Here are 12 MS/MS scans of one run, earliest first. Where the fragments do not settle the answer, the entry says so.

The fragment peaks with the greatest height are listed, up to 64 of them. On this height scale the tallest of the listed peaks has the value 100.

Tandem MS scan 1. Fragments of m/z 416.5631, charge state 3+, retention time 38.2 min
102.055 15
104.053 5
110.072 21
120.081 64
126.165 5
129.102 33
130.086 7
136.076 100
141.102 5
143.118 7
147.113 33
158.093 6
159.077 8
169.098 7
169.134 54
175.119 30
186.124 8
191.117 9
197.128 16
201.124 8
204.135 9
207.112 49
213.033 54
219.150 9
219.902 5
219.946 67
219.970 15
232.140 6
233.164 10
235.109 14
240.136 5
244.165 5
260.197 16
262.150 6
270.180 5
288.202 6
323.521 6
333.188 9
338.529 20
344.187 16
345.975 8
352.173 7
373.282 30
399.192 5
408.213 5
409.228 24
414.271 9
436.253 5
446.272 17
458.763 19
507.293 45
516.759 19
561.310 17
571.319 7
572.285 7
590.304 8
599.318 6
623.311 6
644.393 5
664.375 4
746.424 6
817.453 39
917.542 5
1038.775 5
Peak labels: {"y1": 175.119, "y2": 262.150, "y3": 333.188, "y4": 446.272, "y5": 561.310, "y6": 746.424, "y7": 817.453, "y7++": 409.228, "y8++": 458.763, "y9++": 507.293, "y9+++": 338.529, "b2": 235.109, "y1-NH3": 158.093, "a2": 207.112, "immonium Y": 136.076}
Assignment: YAPVAK[+57.0215]DLASR
Assignment confidence: leaning

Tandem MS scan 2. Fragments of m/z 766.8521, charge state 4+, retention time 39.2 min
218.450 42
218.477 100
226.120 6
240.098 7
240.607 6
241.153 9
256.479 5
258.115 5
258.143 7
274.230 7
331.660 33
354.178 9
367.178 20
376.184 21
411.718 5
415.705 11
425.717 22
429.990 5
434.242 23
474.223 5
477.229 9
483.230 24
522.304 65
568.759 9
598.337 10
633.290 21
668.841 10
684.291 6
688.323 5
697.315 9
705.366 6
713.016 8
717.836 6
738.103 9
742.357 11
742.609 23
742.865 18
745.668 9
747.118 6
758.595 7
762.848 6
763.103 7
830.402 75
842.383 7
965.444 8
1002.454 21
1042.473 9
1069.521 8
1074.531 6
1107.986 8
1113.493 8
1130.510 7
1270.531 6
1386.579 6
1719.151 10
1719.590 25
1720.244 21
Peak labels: {"y4": 477.229, "y6++": 367.178, "y7": 830.402, "y7++": 415.705, "y9": 1002.454, "y10": 1130.510, "y19++": 1107.986, "b3++": 240.607, "b6++": 376.184, "b7++": 425.717, "b8": 965.444, "b8++": 483.230, "b10++": 568.759, "b11++": 633.290, "b12++": 697.315, "b17+++": 688.323, "b19+++": 745.668, "y2-H2O": 258.143, "y10-NH3": 1113.493, "b4-H3PO4++": 241.153, "b5-H2O++": 331.660, "b8-H3PO4++": 434.242, "b8-H2O++": 474.223, "prec-H3PO4++++": 742.357, "int. PQ": 226.120, "int. PQQ": 354.178, "int. PQQSNE": 684.291, "prec-H3PO4++++ M+1": 742.609, "prec-H3PO4++++ M+2": 742.865}
Assignment: RRS[+79.9663]VTAVDGNEQLYHQQGDPQQSNEK
Assignment confidence: fairly confident
Bond coverage: 12 of 25
Protein: Lamin Dm0 (Lam, P08928)

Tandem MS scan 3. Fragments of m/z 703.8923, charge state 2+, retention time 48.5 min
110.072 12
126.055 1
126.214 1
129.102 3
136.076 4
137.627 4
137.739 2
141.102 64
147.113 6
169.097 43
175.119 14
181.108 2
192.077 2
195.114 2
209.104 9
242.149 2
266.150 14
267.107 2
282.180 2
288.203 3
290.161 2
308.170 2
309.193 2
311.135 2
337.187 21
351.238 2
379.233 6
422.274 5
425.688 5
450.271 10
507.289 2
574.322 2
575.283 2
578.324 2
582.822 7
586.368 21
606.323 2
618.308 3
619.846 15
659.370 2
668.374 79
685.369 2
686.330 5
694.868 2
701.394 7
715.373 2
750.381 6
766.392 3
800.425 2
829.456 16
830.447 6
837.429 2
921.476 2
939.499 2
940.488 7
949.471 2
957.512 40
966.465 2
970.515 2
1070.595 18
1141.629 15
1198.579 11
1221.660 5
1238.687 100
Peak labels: {"y1": 175.119, "y2": 288.203, "y5": 586.368, "y6": 701.394, "y7": 829.456, "y8": 957.512, "y9": 1070.595, "y10": 1141.629, "y11": 1238.687, "y11++": 619.846, "y12++": 668.374, "b2": 169.097, "b3": 266.150, "b4": 337.187, "b5": 450.271, "y8-H2O": 939.499, "y8-NH3": 940.488, "y11-NH3": 1221.660, "y12-H2O++": 659.370, "a2": 141.102, "a4": 309.193, "a5": 422.274, "int. PP": 195.114, "int. IQ": 242.149, "int. PAI": 282.180, "int. PPAI": 379.233}
Assignment: APPAIQQDAQVLR
Assignment confidence: confident
Bond coverage: 10 of 12
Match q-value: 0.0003
Protein: LP05231p (Lcp65Ad, Q8IGZ8)
Peptide ends: one end was not made by the enzyme

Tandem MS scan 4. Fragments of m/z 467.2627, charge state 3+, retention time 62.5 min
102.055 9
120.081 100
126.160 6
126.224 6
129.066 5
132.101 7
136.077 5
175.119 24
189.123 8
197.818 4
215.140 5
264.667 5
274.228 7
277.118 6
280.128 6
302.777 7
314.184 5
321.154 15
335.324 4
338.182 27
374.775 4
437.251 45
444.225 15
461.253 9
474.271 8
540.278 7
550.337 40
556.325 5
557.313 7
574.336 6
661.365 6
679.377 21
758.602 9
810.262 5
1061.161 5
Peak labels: {"y1": 175.119, "y2": 338.182, "y3": 437.251, "y4": 550.337, "y5": 679.377, "b2": 314.184, "b3": 461.253, "b4": 574.336, "y2-NH3": 321.154, "y5-H2O": 661.365, "b3-NH3": 444.225, "b4-H2O": 556.325, "b4-NH3": 557.313, "int. FE": 277.118, "immonium E": 102.055, "immonium F": 120.081, "immonium Y": 136.077}
Assignment: QK[+57.0215]FLFEIVYR
Assignment confidence: leaning

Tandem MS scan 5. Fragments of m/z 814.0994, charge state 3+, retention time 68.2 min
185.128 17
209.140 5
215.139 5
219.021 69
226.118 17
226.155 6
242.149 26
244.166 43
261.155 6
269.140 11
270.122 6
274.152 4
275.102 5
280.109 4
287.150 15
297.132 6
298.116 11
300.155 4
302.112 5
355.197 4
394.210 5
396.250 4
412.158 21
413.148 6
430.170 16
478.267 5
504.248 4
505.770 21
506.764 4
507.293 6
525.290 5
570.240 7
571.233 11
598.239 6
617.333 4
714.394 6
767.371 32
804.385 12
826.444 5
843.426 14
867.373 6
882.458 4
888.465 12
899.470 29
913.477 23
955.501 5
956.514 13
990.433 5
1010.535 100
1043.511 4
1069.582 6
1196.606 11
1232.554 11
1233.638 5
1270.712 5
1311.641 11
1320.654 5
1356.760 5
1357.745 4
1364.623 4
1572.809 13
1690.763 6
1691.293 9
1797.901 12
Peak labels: {"y2": 244.166, "y4": 478.267, "y6": 714.394, "y7": 843.426, "y8": 956.514, "y12": 1356.760, "y14": 1572.809, "y16++": 899.470, "b2": 185.128, "b3": 242.149, "y2-H2O": 226.155}
Assignment: ALGISAEPQSESSLLLEHVSFPK picked at isotope +1
Assignment confidence: fairly confident
Bond coverage: 10 of 22
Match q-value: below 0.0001
Protein: cGMP-dependent protein kinase, isozyme 2 forms cD4/T1/T3A/T3B (for, Q03043)

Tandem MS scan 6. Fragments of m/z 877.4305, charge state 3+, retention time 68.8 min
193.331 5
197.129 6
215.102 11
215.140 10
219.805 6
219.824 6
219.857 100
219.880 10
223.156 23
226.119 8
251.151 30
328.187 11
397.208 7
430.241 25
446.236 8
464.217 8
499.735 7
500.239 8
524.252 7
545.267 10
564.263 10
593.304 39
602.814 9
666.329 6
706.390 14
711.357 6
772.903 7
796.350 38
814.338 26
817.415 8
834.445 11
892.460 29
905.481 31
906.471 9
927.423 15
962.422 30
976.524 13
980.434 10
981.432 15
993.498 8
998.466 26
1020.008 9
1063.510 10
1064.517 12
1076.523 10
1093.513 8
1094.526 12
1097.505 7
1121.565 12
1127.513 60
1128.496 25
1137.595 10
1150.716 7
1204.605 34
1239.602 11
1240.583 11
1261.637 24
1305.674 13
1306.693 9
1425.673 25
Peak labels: {"y5": 446.236, "y6": 593.304, "y7": 706.390, "y8": 834.445, "y9": 905.481, "y10": 976.524, "y12": 1204.605, "y12++": 602.814, "y13": 1261.637, "b2": 251.151, "b7": 814.338, "b8": 927.423, "b8++": 464.217, "b9": 998.466, "b9++": 499.735, "b10": 1127.513, "b10++": 564.263, "b11": 1240.583, "b14": 1425.673, "y8-NH3": 817.415, "b10-CH4SO": 1063.510, "a2": 223.156, "int. IT-H2O": 197.129, "int. IT": 215.140, "int. AGP": 226.119, "b9++ M+1": 500.239, "b10-CH4SO M+1": 1064.517}
Assignment: HITEM[+15.9949]GELAEIGAGPMAAQIFGNAGK picked at isotope +1
Assignment confidence: confident
Bond coverage: 14 of 25
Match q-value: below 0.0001
Protein: Sterol carrier protein 2 (ScpX, Q9VJ43)

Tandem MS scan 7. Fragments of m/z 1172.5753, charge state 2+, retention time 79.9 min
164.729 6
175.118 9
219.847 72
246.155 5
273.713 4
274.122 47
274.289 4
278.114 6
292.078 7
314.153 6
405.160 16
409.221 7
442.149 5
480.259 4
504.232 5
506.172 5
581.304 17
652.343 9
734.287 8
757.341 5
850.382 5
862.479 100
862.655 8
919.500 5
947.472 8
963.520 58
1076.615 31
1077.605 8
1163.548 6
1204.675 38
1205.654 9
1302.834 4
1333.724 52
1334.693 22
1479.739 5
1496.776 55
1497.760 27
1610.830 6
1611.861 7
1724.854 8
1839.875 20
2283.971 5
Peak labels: {"y1": 175.118, "y2": 246.155, "y3": 409.221, "y4": 480.259, "y5": 581.304, "y6": 652.343, "y8": 862.479, "y9": 963.520, "y10": 1076.615, "y11": 1204.675, "y12": 1333.724, "y13": 1496.776, "y15": 1724.854, "b2": 274.122, "b3": 405.160, "b4": 504.232, "b6": 734.287, "y13-NH3": 1479.739, "prec-NH3++": 1163.548, "int. C[+57.0215]M": 292.078, "int. C[+57.0215]MVD": 506.172}
Assignment: LC[+57.0215]MVDDLYEQLTPLATAYAR picked at isotope +1
Assignment confidence: confident
Bond coverage: 17 of 19
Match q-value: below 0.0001

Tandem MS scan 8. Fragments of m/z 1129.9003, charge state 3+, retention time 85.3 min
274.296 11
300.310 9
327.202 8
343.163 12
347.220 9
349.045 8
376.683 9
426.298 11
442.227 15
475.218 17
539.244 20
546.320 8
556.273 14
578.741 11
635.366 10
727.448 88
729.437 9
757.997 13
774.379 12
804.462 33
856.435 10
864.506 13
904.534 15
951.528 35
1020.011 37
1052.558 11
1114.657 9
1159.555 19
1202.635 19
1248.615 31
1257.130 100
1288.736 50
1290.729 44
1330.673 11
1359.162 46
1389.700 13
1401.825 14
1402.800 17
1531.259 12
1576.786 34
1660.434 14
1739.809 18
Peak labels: {"y6": 727.448, "y7": 864.506, "y8": 951.528, "y10": 1202.635, "y13": 1576.786, "y16++": 1020.011, "y20++": 1257.130, "y21++": 1330.673, "y22++": 1359.162, "b3": 327.202, "b4": 442.227, "b5": 556.273, "y20-NH3++": 1248.615, "b5-NH3": 539.244, "b8-NH3": 856.435, "b10-NH3": 1052.558, "int. PVYD": 475.218, "int. PVYDWL": 774.379}
Assignment: LNVDNLGFPVYDWLYSTWNHSHPTLLQR picked at isotope +2
Assignment confidence: fairly confident
Bond coverage: 12 of 27
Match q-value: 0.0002
Protein: CAAX prenyl protease (ste24a, Q7K172)

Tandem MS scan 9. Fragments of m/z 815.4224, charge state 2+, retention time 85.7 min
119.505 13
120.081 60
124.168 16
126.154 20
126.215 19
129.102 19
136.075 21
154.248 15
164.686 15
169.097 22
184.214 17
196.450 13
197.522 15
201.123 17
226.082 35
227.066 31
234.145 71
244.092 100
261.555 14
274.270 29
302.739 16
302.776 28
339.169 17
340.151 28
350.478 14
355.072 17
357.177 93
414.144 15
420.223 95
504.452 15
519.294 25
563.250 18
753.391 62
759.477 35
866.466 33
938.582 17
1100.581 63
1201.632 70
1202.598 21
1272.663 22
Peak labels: {"y2": 234.145, "y3": 420.223, "y4": 519.294, "y6": 753.391, "y7": 866.466, "y9": 1100.581, "y10": 1201.632, "y11": 1272.663, "b2": 244.092, "b3": 357.177, "y1-H2O": 129.102, "b2-H2O": 226.082, "b2-NH3": 227.066, "b3-H2O": 339.169, "b3-NH3": 340.151, "int. LS": 201.123, "immonium F": 120.081}
Assignment: QDLATSFLSFVWSK picked at isotope +1
Assignment confidence: confident
Bond coverage: 9 of 13
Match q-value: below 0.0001

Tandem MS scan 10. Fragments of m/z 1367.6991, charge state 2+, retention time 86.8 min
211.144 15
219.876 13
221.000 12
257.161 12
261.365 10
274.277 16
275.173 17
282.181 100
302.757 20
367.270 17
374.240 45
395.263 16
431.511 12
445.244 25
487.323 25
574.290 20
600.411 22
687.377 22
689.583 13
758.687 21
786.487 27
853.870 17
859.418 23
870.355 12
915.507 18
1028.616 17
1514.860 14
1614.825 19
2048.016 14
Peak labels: {"y2": 275.173, "y3": 374.240, "y4": 487.323, "y5": 600.411, "y6": 786.487, "y8": 1028.616, "y13": 1614.825, "b2": 211.144, "b3": 282.181, "b4": 395.263, "b6": 687.377, "b8": 859.418, "y2-H2O": 257.161, "a4": 367.270, "int. PALY": 445.244, "int. PALYE": 574.290}
Assignment: IPALYEGDLM[+15.9949]NEDEVLEWLLVQK picked at isotope +1
Assignment confidence: fairly confident
Bond coverage: 12 of 22
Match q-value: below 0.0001
Protein: Hulk, isoform F (hlk, E1JGY6)

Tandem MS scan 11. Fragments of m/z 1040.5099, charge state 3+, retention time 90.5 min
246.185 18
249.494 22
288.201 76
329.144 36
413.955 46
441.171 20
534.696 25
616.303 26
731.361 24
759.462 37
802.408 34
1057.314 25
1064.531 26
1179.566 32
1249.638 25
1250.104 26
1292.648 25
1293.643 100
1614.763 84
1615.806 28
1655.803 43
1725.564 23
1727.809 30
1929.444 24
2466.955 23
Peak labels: {"y2": 288.201, "y6": 731.361, "y7": 802.408, "y9": 1064.531, "y10": 1179.566, "y11": 1292.648, "y14": 1614.763, "b4-H2O": 329.144, "y11 M+1": 1293.643}
Assignment: TGSTWAQEMVWLLGHQLDYVAAEQDLR picked at isotope +2
Assignment confidence: leaning
Other contenders: TGSTWAQ[+0.9840]EMVWLLGHQLDYVAAEQDLR picked at isotope +1 - doubtful
Protein: MIP25022p1 (St2, Q9VHH0)

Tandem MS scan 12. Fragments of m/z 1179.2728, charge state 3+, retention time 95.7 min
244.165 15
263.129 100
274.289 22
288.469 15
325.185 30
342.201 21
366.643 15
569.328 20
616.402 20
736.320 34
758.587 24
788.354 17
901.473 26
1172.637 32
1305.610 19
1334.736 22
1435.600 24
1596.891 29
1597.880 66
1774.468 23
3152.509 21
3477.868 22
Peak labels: {"y5": 736.320, "y11": 1435.600, "b3": 342.201, "b5": 569.328, "b12": 1334.736}
Assignment: IIDVQPAQEINIVEPVQIVEEVENVWNM[+15.9949]NR picked at isotope +2
Assignment confidence: tentative

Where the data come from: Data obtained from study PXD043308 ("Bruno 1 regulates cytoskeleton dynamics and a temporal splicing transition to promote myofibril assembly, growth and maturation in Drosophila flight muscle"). The sample was sourced from Drosophila melanogaster. Sample details: material: flight muscle. Digestion of the proteins employed trypsin. Fragment spectra were generated by HCD and measured on Q Exactive HF.